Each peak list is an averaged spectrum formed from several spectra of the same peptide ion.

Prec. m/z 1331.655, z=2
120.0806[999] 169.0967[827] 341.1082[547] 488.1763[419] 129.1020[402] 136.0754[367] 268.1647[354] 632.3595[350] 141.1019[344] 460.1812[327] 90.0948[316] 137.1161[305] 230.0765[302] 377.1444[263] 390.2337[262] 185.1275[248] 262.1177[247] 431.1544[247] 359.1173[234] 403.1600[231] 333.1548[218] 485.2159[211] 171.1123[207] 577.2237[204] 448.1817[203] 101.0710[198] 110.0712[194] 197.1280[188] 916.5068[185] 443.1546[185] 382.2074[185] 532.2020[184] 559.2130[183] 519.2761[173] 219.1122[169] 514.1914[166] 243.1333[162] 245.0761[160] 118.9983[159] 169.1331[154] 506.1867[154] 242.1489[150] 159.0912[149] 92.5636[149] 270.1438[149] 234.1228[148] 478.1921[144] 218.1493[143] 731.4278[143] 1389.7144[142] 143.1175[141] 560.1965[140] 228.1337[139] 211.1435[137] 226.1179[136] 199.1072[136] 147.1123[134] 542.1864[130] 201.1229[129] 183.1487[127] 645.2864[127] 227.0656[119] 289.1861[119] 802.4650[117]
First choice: EN(deam)NFALPAVNCVGTDSINAVLETAAK [0.90]; ENN(deam)FALPAVNCVGTDSINAVLETAAK [0.10]
Modifications: deamidation on N2
Chemical formula: C114H184N30O41S
Theoretical neutral mass: 2661.2956 Da
Intensity explained: 48%
Fragment matches, taking the likeliest candidate: 147.1123: y1, 218.1493: y2, 289.1861: y3, 390.2337: y4, 519.2761: y5, 632.3595: y6, 731.4278: y7, 802.4650: y8, 916.5068: y9, 1389.7144: y14, 245.0761: b2, 359.1173: b3, 506.1867: b4, 577.2237: b5, 129.1020: y1-H2O, 201.1229: y2-NH3, 227.0656: b2-H2O, 341.1082: b3-H2O, 488.1763: b4-H2O, 559.2130: b5-H2O, 560.1965: b5-NH3, 478.1921: a4, 268.1647: PAV internal, 333.1548: NFA internal, 377.1444: N(deam)NF internal, 382.2074: PAVN internal, 448.1817: N(deam)NFA internal, 485.2159: PAVNC internal, 120.0806: immonium F

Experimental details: Sample origin: Escherichia coli. Spectra were acquired by HCD fragmentation.